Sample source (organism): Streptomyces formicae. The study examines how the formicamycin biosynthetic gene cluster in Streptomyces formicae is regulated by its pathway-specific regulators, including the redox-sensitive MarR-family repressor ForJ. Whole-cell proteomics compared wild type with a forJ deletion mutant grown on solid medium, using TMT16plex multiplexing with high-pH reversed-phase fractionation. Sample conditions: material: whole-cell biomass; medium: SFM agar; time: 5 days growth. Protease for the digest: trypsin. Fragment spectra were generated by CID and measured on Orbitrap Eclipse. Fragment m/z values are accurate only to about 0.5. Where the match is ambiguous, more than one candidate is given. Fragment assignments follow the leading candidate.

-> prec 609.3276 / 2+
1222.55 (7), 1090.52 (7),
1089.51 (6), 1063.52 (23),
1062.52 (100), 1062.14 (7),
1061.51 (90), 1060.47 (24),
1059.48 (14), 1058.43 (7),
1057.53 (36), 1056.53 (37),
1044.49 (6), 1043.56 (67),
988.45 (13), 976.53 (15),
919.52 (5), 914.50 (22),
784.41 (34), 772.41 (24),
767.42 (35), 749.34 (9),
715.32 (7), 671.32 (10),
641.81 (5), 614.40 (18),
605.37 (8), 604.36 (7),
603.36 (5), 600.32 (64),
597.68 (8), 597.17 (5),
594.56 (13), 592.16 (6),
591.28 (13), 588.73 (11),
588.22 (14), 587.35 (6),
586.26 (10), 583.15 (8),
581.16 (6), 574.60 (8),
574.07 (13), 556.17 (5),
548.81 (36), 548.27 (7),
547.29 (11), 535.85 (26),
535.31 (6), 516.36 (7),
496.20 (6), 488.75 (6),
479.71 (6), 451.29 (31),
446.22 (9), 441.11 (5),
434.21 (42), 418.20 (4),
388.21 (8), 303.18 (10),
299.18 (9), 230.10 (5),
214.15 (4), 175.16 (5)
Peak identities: 175.16 (y1 +R); 451.29 (y3 +FE); 614.40 (y4 +Y); 671.32 (y5 +G); 784.41 (y6 +I); 434.21 (b1 +(tmtpro)-E); 547.29 (b2 +I); 604.36 (b3 +G); 767.42 (b4 +Y); 914.50 (b5 +F); 1043.56 (b6 +E); 586.26 (b3-H2O); 749.34 (b4-H2O); 600.32 (precursor-H2O++); 1044.49 (b6 isotope)
Putative peptide: (tmtpro)-EIGYFER
Match confidence: almost certain, 99%
Chemical formula: C50[13C]7H85N11[15N]2O16
Monoisotopic mass: 1216.6413 Da
Matched intensity: 34%
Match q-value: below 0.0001
Measured neutral mass: 1216.641 Da
Stretches of unproven order: none